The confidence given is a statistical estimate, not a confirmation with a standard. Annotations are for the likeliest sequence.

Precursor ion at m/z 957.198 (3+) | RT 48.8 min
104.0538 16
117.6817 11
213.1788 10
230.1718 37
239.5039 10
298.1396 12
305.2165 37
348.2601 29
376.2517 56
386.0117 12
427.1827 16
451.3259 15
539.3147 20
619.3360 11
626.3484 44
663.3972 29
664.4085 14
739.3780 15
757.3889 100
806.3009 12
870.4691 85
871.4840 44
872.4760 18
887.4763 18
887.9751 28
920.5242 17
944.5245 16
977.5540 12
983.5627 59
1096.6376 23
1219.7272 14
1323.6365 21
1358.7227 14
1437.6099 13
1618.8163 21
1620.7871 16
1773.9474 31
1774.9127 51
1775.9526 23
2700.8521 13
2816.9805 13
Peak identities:
mz,ion
451.3259,y1+
663.3972,y3+
977.5540,y6+
1773.9474,y14+
887.4763,y14++
376.2517,b1+
539.3147,b2+
626.3484,b3+
757.3889,b4+
870.4691,b5+
983.5627,b6+
1096.6376,b7+
739.3780,b4-H2O+
1775.9526,b14-H2O+
348.2601,a1+
298.1396,int(PAE)
427.1827,int(PAEE)
104.0538,immonium M
305.2165,intact tag
887.9751,y14++ iso1
Best candidate: (tmtpro)-AYSMILLPAEEEAAVGTRPDK(tmtpro) (confidence 99%)
Mods: a TMTpro tag on the N-terminus and a TMTpro tag on K21
Molecular formula: C115[13C]14H211N27[15N]4O39S
Calculated mass: 2868.5552 Da
Intensity explained: 63%
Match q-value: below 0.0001
Precursor neutral mass: 2868.572 Da

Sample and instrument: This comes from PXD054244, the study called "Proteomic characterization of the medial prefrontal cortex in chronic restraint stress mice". Material from Mus musculus was analysed. Recorded for this sample: material: medial prefrontal cortex. Digestion: trypsin. The spectra were recorded on Orbitrap Fusion Lumos.